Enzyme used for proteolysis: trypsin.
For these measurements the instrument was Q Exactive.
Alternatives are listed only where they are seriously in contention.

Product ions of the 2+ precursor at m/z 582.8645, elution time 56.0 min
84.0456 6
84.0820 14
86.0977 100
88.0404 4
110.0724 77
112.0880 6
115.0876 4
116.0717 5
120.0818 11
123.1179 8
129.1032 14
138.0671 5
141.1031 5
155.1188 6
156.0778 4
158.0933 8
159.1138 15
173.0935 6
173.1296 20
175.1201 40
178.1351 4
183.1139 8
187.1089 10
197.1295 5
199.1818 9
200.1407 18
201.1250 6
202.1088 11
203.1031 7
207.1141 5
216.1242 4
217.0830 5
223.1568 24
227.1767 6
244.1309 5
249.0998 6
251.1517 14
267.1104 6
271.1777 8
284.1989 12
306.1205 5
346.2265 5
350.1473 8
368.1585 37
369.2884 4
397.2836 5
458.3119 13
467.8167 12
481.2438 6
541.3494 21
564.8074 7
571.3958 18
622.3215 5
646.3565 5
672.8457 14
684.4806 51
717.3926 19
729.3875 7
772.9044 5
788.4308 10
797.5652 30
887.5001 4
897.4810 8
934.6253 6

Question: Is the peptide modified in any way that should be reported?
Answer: Modifications to report: none.

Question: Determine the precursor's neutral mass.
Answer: The neutral mass is 1163.714 Da, from (m/z − 1.00728) × 2.

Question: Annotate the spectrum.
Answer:
86.0977  imm. L/I
110.0724  imm. H
684.4806  y6
175.1201  y1
368.1585  b3
797.5652  y7
223.1568  internal HI-CO
571.3958  y5
251.1517  internal HI
458.3119  y4
467.8167  y8++
284.1989  internal LLG
199.1818  internal IL-CO
271.1777  y2-NH3
158.0933  y1-NH3
350.1473  b3-H2O
203.1031  a2
267.1104  internal EH
227.1767  internal IL
481.2438  b4
112.0880  imm. R-NH3
934.6253  y8
84.0456  imm. E-H2O
249.0998  internal EH-H2O
397.2836  internal ILLG

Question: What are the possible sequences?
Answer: TEHILLGLIR [0.99]

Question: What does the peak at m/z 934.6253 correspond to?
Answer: What appears at m/z 934.6253 is y8, namely the last 8 residues (HILLGLIR), charge 1+.

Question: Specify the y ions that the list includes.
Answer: y1, y4, y5, y6, y7 and y8.

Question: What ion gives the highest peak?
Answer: m/z 86.0977 is assigned as imm. L/I, that is, the immonium ion of leucine or isoleucine.

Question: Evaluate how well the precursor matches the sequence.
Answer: The computed m/z is 582.8586; the error is therefore +10.1 ppm.